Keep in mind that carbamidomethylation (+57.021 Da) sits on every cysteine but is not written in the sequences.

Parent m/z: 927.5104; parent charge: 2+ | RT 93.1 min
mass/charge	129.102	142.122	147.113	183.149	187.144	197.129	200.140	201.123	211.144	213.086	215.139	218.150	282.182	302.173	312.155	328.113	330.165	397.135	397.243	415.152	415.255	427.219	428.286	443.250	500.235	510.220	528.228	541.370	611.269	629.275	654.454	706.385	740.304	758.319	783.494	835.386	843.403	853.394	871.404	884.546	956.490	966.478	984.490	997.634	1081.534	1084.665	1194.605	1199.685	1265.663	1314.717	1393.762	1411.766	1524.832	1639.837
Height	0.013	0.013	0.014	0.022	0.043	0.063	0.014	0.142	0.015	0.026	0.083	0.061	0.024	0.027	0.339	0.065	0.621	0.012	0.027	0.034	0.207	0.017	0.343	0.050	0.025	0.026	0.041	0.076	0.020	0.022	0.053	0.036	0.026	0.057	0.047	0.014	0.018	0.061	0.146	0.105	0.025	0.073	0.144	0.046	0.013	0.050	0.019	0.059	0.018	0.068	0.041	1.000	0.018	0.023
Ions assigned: y1+ +K (147.11), y2+ +A (218.15), y4+ +PI (428.29), y5+ +L (541.37), y6+ +L (654.45), y7+ +E (783.49), y8+ +T (884.55), y9+ +L (997.63), y10+ +S (1084.67), y11+ +D (1199.69), y12+ +D (1314.72), y13+ +P (1411.77), y13++ (706.39), b2+ +LT (215.14), b3+ +D (330.17), b4+ +I (443.25), y1-H2O+ (129.10), y2-H2O+ (200.14), y2-NH3+ (201.12), y13-H2O+ (1393.76), b2-H2O+ (197.13), b3-H2O+ (312.16), a2+ (187.14), a3+ (302.17), a4+ (415.26), IP-CO internal (183.15), IP internal (211.14), PD internal (213.09), PIA internal (282.18), PDD internal (328.11), TDIP internal (427.22), PDDSL internal (528.23), PDDSLT internal (629.28)
Putative IDs:
* LTDIPDDSLTELLPIAK: near certain, 99%
Modified residues: none
Calculated mass: 1853.0034 Da
Precursor error: +1.6 ppm
Share of listed intensity explained: 83%
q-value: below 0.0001
Protein's organism: Sordaria macrospora

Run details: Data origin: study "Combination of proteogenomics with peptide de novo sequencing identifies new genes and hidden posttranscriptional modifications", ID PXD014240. The specimen is from Sordaria macrospora. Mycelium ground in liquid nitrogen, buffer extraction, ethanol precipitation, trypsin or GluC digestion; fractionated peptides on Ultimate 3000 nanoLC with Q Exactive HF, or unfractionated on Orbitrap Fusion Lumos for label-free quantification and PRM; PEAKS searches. Experimental condition: strain: R19027 (wild type); genotype: wild type; genome: PRJNA391581; material: mycelium; time: 7 days; medium: BMM liquid medium; method: trypsin digestion, pH 8. The proteins underwent trypsin digestion.